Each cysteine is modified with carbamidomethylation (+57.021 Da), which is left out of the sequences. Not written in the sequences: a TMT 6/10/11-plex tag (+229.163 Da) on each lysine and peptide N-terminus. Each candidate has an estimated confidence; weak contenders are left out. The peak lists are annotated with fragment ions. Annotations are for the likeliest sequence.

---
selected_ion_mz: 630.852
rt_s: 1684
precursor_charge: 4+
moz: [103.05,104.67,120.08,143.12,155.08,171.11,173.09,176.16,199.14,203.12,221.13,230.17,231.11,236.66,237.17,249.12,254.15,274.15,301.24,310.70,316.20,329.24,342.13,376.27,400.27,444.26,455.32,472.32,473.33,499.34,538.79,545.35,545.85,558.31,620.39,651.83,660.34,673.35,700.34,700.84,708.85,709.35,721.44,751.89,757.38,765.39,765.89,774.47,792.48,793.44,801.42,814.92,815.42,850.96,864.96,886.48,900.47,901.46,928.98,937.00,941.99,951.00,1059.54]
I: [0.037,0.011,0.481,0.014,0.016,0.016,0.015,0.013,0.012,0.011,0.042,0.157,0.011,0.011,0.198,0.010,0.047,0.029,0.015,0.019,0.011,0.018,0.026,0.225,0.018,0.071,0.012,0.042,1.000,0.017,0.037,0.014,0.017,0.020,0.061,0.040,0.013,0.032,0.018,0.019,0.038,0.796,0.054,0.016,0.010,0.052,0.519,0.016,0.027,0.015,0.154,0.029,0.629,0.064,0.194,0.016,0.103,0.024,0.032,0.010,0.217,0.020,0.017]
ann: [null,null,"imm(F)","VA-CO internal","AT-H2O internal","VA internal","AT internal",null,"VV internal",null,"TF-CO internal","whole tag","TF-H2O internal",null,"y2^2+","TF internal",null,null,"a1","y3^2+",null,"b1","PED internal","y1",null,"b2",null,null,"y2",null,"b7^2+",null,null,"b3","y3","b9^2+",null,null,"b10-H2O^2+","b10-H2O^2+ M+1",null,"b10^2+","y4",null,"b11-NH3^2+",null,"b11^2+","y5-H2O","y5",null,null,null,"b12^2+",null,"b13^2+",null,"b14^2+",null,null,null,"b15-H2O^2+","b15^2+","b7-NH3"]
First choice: VDNFQSRPEDIVVATFPK (prob. 99%)
PTMs: only the fixed ones
Backbone bonds with an ion: 13 of 17
Source protein: Sulfotransferase (SULT1B, A0A8V0XP18)
Protein positions: 31-48
Protein's organism: Gallus gallus
Measured neutral mass: 2519.379 Da
Stretches of unproven order: F4-R7, P8-E9

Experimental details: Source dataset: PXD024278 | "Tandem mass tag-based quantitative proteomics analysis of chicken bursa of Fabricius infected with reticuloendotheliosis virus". The sample under study is from Gallus gallus. Bursa ground in liquid nitrogen, TCA/acetone precipitation, SDS lysis, trypsin digestion, TMT labelling and pooling, high-pH reversed-phase fractionation into 6 fractions; nanoLC (EASY-nLC 1000) Q Exactive Plus DDA. The sample: strain: specific-pathogen-free chicken; material: bursa of Fabricius; fraction: 5. The peptides result from digestion with trypsin. Run on Q Exactive Plus, fragmented with HCD.